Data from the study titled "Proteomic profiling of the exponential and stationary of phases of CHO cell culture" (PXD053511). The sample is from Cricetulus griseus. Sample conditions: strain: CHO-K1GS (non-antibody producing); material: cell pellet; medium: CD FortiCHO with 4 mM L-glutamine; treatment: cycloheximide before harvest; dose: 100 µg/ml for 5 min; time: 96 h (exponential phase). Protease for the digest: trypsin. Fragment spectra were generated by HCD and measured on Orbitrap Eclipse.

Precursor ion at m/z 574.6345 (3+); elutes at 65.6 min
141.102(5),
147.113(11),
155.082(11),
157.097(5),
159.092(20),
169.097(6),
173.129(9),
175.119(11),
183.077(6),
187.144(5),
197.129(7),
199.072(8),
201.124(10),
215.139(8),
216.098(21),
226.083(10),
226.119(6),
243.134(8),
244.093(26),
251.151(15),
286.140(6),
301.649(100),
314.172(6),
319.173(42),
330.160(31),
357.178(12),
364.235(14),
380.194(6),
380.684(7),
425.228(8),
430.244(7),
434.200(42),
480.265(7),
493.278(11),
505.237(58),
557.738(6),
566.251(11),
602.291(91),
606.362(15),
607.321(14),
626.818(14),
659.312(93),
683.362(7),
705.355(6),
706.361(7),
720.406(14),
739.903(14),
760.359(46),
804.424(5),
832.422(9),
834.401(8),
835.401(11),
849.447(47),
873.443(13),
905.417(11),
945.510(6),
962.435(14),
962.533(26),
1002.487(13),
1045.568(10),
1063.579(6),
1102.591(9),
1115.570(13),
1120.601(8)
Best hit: NELLHLELTGPADSGR
How sure: 99%
PTMs: none; Elemental formula: C73H120N22O26; Precursor mass error: +4.2 ppm; Share of listed intensity explained: 84%; Bonds covered: 14 of 15; Precursor neutral mass: 1720.882 Da
Annotated peaks: int. PA-CO (141.102), int. GP (155.082), int. PA (169.097), y1 (175.119), int. LT-CO (187.144), int. LT-H2O (197.129), int. LT (215.139), a2 (216.098), b2-H2O (226.083), int. GPA (226.119), int. EL (243.134), b2 (244.093), int. LH (251.151), y6++ (301.649), y3 (319.173), y7++ (330.160), b3 (357.178), int. LLH (364.235), int. HLE (380.194), y8++ (380.684), b7++ (425.228), y4 (434.200), int. ELLH (493.278), y5 (505.237), y6 (602.291), b5 (607.321), y12++ (626.818), y7 (659.312), y13++ (683.362), b6 (720.406), y14++ (739.903), y8 (760.359), y15++ (804.424), b7-NH3 (832.422), b7 (849.447), y9 (873.443), b8-NH3 (945.510), b8 (962.533), y10 (1002.487), b9-H2O (1045.568), b9 (1063.579), b10-H2O (1102.591), y11 (1115.570), b10 (1120.601)